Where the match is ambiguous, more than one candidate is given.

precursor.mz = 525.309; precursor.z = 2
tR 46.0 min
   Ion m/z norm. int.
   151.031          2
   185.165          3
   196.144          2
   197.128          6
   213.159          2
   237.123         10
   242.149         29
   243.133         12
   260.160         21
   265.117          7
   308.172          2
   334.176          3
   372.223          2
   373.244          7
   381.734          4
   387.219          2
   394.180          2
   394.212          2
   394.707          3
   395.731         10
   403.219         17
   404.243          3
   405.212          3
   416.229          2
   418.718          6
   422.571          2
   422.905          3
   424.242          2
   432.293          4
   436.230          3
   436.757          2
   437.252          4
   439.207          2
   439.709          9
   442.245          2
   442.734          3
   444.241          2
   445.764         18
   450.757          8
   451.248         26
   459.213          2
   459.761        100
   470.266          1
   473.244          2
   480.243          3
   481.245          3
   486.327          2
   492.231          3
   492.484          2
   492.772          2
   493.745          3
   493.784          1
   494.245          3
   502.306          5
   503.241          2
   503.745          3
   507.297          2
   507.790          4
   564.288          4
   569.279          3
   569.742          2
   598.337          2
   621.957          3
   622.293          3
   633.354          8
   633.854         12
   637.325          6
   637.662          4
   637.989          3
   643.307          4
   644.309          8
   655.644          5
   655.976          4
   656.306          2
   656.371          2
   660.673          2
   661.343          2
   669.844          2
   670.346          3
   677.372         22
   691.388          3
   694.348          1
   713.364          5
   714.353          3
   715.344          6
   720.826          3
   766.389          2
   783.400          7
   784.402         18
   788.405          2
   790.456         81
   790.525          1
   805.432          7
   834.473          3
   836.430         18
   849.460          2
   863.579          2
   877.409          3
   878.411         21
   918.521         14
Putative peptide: VAHQQLIQI (0.99)
Modifications: none | Formula: C47H80N14O13 | Theoretical neutral mass: 1048.6029 Da | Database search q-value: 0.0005 | Source protein: DNA damage-binding protein 1 (DDB1, Q16531) | Species: Homo sapiens | Precursor neutral mass: 1048.603 Da | Order not shown by the fragments: V1-H3
Fragment matches: 260.160 = y2; 373.244 = y3; 486.327 = y4; 308.172 = b3; 436.230 = b4; 564.288 = b5; 677.372 = b6; 790.456 = b7; 395.731 = b7²⁺; 918.521 = b8; 459.761 = b8²⁺; 242.149 = y2-H2O; 243.133 = y2-NH3; 387.219 = b7-NH3²⁺; 450.757 = b8-H2O²⁺; 451.248 = b8-NH3²⁺; 394.180 = HQQ internal
Looks chimeric with: GIYAYGFEK, 2+, precursor 524.26. Ions: 334.176 = b3; 405.212 = b4; 480.243 = y4; 643.307 = y5; 877.409 = y7

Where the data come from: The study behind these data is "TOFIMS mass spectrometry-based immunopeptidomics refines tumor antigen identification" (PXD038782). Sample organism: Homo sapiens. Experimental condition: extract: HLA ligand immunoaffinity purification; method: Orbitrap Fusion Lumos DDA. Data were acquired on peptides that had not been treated with a protease. These are CID spectra.